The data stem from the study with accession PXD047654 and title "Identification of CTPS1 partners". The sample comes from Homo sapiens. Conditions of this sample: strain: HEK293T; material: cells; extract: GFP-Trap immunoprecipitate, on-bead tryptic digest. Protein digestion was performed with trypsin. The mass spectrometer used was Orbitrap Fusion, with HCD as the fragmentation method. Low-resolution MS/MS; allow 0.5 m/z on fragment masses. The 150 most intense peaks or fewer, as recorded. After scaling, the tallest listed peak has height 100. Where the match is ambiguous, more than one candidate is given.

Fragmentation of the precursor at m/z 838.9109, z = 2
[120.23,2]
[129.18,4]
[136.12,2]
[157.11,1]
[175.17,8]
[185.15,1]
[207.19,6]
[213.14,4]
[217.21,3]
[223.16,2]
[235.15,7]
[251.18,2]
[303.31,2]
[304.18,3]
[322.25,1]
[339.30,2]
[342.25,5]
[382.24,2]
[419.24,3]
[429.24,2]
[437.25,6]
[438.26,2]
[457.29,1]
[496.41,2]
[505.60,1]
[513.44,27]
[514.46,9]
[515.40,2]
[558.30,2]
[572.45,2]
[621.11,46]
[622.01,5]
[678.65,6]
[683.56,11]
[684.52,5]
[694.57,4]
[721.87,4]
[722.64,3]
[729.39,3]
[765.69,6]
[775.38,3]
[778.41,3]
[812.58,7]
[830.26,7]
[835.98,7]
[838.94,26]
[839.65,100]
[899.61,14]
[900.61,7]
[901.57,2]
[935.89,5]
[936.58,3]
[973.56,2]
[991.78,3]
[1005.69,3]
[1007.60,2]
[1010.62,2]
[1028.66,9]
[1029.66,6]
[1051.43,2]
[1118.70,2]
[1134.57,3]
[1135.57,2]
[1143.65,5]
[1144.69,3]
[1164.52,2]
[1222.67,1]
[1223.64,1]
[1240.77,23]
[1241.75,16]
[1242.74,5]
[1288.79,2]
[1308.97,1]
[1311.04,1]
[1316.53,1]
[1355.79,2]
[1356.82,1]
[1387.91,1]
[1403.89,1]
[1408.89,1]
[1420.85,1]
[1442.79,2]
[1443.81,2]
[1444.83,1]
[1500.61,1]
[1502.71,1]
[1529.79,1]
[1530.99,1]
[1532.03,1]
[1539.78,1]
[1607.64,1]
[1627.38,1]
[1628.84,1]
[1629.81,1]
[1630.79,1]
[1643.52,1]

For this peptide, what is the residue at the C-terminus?
Arginine, symbol R.

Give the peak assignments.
{"175.17": "y1", "303.31": "y2", "513.44": "y4", "683.56": "y6", "812.58": "y7", "899.61": "y8", "1028.66": "y9", "1143.65": "y10", "572.45": "y10^2", "1240.77": "y11", "621.11": "y11^2", "1355.79": "y12", "678.65": "y12^2", "1442.79": "y13", "721.87": "y13^2", "765.69": "y14^2", "235.15": "b2", "322.25": "b3", "437.25": "b4", "778.41": "b7", "1051.43": "b10", "1164.52": "b11", "157.11": "y1-H2O", "496.41": "y4-NH3", "1010.62": "y9-H2O", "1222.67": "y11-H2O", "217.21": "b2-H2O", "304.18": "b3-H2O", "419.24": "b4-H2O", "207.19": "a2", "830.26": "p-H2O^2", "438.26": "b4+i", "514.46": "y4+i", "684.52": "y6+i", "900.61": "y8+i", "1029.66": "y9+i", "1144.69": "y10+i", "1241.75": "y11+i", "1443.81": "y13+i"}

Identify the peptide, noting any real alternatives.
FSSDPDESEGIPLKR
Confidence: high
Also possible: none

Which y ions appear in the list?
y1, y2, y4, y6, y7, y8, y9, y10, y11, y12, y13 and y14.